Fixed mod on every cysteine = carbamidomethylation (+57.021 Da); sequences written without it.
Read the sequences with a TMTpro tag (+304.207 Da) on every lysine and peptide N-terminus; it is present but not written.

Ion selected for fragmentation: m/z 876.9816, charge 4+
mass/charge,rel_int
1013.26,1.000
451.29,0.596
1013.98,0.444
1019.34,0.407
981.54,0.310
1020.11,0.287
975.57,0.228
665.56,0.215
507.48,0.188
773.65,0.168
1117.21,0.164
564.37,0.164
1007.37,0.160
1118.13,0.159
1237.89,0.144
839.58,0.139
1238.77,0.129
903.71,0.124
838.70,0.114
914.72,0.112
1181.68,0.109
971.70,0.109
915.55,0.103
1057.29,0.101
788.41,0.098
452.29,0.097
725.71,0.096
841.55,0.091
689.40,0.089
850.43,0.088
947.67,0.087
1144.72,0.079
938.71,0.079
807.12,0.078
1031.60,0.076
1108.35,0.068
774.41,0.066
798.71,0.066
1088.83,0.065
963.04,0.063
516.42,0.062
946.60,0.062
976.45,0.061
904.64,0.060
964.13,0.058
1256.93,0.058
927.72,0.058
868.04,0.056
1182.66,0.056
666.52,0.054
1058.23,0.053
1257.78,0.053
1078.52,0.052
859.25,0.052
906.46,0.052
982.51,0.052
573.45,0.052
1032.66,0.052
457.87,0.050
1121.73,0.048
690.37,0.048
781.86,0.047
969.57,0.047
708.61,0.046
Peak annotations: 451.29 (y1+), 452.29 (y1+ isotope), 564.37 (y2+), 665.56 (y3+), 666.52 (y3+ isotope), 689.40 (b4+), 690.37 (b4+ isotope), 725.71 (y11++), 788.41 (b5+), 850.43 (y13++), 903.71 (b15++), 971.70 (y15++), 975.57 (y6-H2O+), 976.45 (y6-H2O+ isotope), 1019.34 (b17-H2O++), 1031.60 (b8+), 1032.66 (b8+ isotope), 1057.29 (b18++), 1117.21 (y18++), 1121.73 (b19++), 1144.72 (b9+), 1237.89 (y20++)
Leading candidate: GLTIVGSVIQGSFLESYGEAQAAEQTIK
Certainty: very strong
Modifications: only the fixed ones | Chemical formula: C144[13C]14H256N34[15N]4O50 | Mass error: -1.0 ppm | Explained intensity: 38% | Cleavages seen: 13 of 27 | From protein: Solute carrier family 12 member 4 (SLC12A4, Q9UP95) | Protein positions: 723-750 | Protein's organism: Homo sapiens | Measured neutral mass: 3503.897 Da | Order taken from the database: G1-I4, G6-V8, G11-F13, L14-E15, S16-Y17, A20-Q25

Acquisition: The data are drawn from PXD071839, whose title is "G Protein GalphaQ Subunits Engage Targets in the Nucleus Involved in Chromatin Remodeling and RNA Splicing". Sampled organism(s): Homo sapiens. The sample: strain: HEK293A; material: cells; extract: streptavidin pulldown of biotinylated proteins; multiplexed conditions: Galphaq(Q209L)-TurboID, Galphaq(wild type)-TurboID, TurboID-CaaX control. Digested with trypsin. Acquisition details: instrument Orbitrap Fusion, fragmentation CID. Fragments were measured at unit resolution, so match them within 0.5 m/z.